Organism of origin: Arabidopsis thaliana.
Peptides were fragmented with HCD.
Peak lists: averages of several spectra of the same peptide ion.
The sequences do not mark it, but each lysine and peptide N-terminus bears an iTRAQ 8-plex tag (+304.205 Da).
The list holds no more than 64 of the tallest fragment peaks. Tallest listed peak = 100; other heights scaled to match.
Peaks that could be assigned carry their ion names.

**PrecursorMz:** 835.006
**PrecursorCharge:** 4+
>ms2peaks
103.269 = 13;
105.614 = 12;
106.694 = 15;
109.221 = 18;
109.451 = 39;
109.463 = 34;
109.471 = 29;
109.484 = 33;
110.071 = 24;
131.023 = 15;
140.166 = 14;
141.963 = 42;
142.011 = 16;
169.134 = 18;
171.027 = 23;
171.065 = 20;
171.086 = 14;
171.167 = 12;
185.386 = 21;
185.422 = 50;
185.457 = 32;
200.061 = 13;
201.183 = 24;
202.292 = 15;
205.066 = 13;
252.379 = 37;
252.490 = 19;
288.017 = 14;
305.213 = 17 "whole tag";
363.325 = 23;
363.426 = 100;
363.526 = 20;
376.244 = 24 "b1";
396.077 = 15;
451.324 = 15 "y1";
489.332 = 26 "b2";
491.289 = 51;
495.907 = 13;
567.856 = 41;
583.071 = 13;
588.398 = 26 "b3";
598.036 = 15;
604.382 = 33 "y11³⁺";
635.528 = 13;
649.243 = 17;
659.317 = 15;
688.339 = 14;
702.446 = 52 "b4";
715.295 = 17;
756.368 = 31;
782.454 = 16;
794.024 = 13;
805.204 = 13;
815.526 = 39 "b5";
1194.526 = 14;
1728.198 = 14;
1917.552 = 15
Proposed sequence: AIVNLISNPVNSTVPIAAEVFKK
Certainty: tentative
Could also be: AIVNIISNPVNSTVPIAAEVFKK - doubtful
These differ only by I and L, which have the same mass.